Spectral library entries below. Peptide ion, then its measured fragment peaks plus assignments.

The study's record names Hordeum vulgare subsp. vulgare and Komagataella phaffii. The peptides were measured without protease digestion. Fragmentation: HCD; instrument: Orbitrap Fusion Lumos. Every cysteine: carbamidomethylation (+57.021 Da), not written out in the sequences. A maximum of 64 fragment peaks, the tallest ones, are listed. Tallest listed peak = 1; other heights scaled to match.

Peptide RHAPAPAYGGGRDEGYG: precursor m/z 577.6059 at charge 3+
	m/z 102.0547 (I=0.030) <E immonium>
	m/z 110.0711 (I=0.075) <H immonium>
	m/z 127.0390 (I=0.043)
	m/z 129.1021 (I=0.080)
	m/z 136.0755 (I=0.836) <Y immonium>
	m/z 141.1022 (I=0.079) <int(AP-CO)>
	m/z 145.0495 (I=0.033)
	m/z 147.0767 (I=0.029)
	m/z 156.0767 (I=0.029)
	m/z 169.0970 (I=0.134) <int(AP)>
	m/z 171.0767 (I=0.038)
	m/z 178.2266 (I=0.162)
	m/z 187.1079 (I=0.050)
	m/z 193.0968 (I=0.061)
	m/z 215.1020 (I=0.034)
	m/z 221.0923 (I=0.044) <y2-H2O>
	m/z 231.6326 (I=0.066) <b4++>
	m/z 239.1029 (I=0.066) <y2>
	m/z 267.1512 (I=0.212) <b5++>
	m/z 294.1672 (I=0.039) <b2>
	m/z 301.6797 (I=0.038)
	m/z 315.6779 (I=0.215) <b6++>
	m/z 337.2010 (I=0.072)
	m/z 351.1967 (I=0.257) <b7++>
	m/z 365.2046 (I=0.140) <b3>
	m/z 382.6717 (I=0.049)
	m/z 418.7324 (I=0.064)
	m/z 464.2032 (I=0.057)
	m/z 505.3004 (I=0.212) <a5>
	m/z 533.2957 (I=1.000) <b5>
	m/z 539.9219 (I=0.063)
	m/z 562.2736 (I=0.028)
	m/z 572.2549 (I=0.047)
	m/z 584.2365 (I=0.057)
	m/z 599.2377 (I=0.039)
	m/z 599.7577 (I=0.116) <y12++>
	m/z 610.3051 (I=0.038)
	m/z 629.2686 (I=0.049)
	m/z 654.3218 (I=0.039)
	m/z 673.3891 (I=0.225) <a7>
	m/z 701.3851 (I=0.538) <b7>
	m/z 704.3553 (I=0.031)
	m/z 707.8718 (I=0.032)
	m/z 708.3456 (I=0.033)
	m/z 718.3451 (I=0.087) <b14++>
	m/z 725.3535 (I=0.041)
	m/z 732.3443 (I=0.029)
	m/z 732.8528 (I=0.082)
	m/z 735.3120 (I=0.045) <y7-H2O>
	m/z 746.8580 (I=0.429) <b15++>
	m/z 753.3201 (I=0.063) <y7>
	m/z 760.8519 (I=0.063)
	m/z 764.3353 (I=0.045)
	m/z 792.3299 (I=0.097) <y8-H2O>
	m/z 810.3395 (I=0.256) <y8>
	m/z 814.3947 (I=0.035)
	m/z 814.8864 (I=0.039)
	m/z 836.4585 (I=0.043)
	m/z 849.3643 (I=0.031)
	m/z 864.4595 (I=0.036)
	m/z 867.3605 (I=0.894) <y9>
	m/z 1030.4237 (I=0.545) <y10>
	m/z 1101.4601 (I=0.230) <y11>
	m/z 1198.5154 (I=0.062) <y12>
Reliability: 99%